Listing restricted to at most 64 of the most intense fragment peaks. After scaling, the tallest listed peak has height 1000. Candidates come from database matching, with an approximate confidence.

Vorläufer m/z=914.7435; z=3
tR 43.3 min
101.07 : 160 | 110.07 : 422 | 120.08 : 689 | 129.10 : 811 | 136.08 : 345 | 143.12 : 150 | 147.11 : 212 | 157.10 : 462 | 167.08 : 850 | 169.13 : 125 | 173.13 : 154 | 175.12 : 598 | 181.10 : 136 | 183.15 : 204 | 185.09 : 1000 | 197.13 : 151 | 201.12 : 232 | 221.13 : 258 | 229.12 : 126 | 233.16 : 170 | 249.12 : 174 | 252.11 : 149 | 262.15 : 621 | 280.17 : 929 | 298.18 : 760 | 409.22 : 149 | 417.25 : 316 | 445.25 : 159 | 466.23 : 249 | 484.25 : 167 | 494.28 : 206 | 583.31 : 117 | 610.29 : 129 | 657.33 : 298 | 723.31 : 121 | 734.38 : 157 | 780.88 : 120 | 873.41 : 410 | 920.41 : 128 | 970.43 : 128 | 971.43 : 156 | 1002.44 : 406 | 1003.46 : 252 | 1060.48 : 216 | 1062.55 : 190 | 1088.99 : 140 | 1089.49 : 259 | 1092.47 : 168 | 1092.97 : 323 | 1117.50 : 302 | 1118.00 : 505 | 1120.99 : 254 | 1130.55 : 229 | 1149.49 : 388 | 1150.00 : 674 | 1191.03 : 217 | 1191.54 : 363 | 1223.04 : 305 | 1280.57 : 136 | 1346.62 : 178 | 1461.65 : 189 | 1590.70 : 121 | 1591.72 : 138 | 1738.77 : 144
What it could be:
#1 PSLFGGPM[Oxidation]TTFEDSEKESEYGYVR (99%)
Mods: oxidation on M8
Molecular formula: C121H176N28O43S
Theoretical neutral mass: 2741.2167 Da
Error: -2.9 ppm
Matched intensity: 70%
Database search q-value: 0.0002
Neutral mass: 2741.209 Da
Residues the ladder does not order: P1-S2, P7-M8, T9-F11, S14-E15, S18-E19, G21-V23
Fragment ions:
120.08: imm(F)
136.08: imm(Y)
157.10: a2+
167.08: b2-H2O+
173.13: internal SL-CO
175.12: y1+
185.09: b2+
201.12: internal SL
221.13: internal TF-CO
249.12: internal TF
280.17: b3-H2O+
298.18: b3+
417.25: a4+
445.25: b4+
484.25: b5-H2O+
494.28: y4+
657.33: y5+
723.31: internal PM[Oxidation]TTFE
873.41: y7+
970.43: y16++
1002.44: y8+
1060.48: y18-CH4SO++
1092.47: y18++
1092.97: y18++ isotope
1117.50: y20-CH4SO++
1118.00: y20-CH4SO++ isotope
1120.99: y19++
1130.55: y9+
1149.49: y20++
1150.00: y20++ isotope
1191.03: y21-CH4SO++
1191.54: y21-CH4SO++ isotope
1223.04: y21++
1346.62: y11+
1461.65: y12+
1590.70: y13+
1591.72: y13+ isotope

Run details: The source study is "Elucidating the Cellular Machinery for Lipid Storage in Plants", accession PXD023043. Species of origin: Nicotiana benthamiana. Experimental condition: material: leaf GFP affinity capture eluate; extract: GFP-Trap pull-down, in-gel trypsin digest. Digest: trypsin. Spectra were acquired on Q Exactive.